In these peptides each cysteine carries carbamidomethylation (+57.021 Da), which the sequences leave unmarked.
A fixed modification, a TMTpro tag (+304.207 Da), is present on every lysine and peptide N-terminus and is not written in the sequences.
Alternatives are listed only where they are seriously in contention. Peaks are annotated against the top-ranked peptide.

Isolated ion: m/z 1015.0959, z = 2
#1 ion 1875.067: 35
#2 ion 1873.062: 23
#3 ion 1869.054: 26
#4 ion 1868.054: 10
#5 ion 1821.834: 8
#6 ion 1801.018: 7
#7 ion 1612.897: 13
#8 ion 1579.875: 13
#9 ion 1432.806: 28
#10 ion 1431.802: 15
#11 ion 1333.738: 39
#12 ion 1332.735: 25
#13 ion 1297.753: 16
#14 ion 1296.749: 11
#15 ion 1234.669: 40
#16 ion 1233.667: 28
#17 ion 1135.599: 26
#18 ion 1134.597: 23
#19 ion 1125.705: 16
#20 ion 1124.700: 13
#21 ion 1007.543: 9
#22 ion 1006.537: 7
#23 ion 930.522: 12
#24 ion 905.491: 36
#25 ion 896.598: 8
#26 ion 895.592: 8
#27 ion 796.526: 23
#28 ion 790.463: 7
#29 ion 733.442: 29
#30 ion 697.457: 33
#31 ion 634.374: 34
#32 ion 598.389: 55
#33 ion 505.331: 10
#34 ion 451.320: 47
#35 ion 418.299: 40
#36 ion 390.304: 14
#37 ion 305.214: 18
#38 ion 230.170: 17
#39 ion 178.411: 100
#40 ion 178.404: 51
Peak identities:
| m/z | ion |
|---|---|
| 305.21 | tag ion |
| 390.30 | a1 |
| 418.30 | b1 |
| 451.32 | y1 |
| 505.33 | b2 |
| 598.39 | y2 |
| 634.37 | b3 |
| 697.46 | y3 |
| 733.44 | b4 |
| 790.46 | b5 |
| 796.53 | y4 |
| 895.59 | y5 |
| 896.60 | y5 isotope |
| 905.49 | b6 |
| 1006.54 | b7 |
| 1124.70 | y7 |
| 1125.71 | y7 isotope |
| 1134.60 | b8 |
| 1135.60 | b8 isotope |
| 1233.67 | b9 |
| 1234.67 | b9 isotope |
| 1296.75 | y9 |
| 1297.75 | y9 isotope |
| 1332.74 | b10 |
| 1333.74 | b10 isotope |
| 1431.80 | b11 |
Sequence: LSEVGDTQVVVFK
Conf.: firm, 99%
Mods: only the fixed ones
Theoretical neutral mass: 2028.1752 Da
Cleavages seen: 12 of 12
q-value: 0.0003

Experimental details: The material is from Homo sapiens. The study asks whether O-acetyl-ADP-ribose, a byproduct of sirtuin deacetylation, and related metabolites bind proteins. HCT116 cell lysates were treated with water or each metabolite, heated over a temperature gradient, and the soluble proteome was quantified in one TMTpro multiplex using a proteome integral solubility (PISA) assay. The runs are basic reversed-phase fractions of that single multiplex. Recorded for this sample: strain: HCT116; material: cell lysate; extract: soluble fraction after 48-58 °C heat gradient; multiplexed treatments: water control, O-acetyl-ADP-ribose, ADP-ribose, nicotinamide, NAD, AMP (1 mM each). Protease for the digest: trypsin. Instrument and fragmentation method: Orbitrap Fusion Lumos, HCD.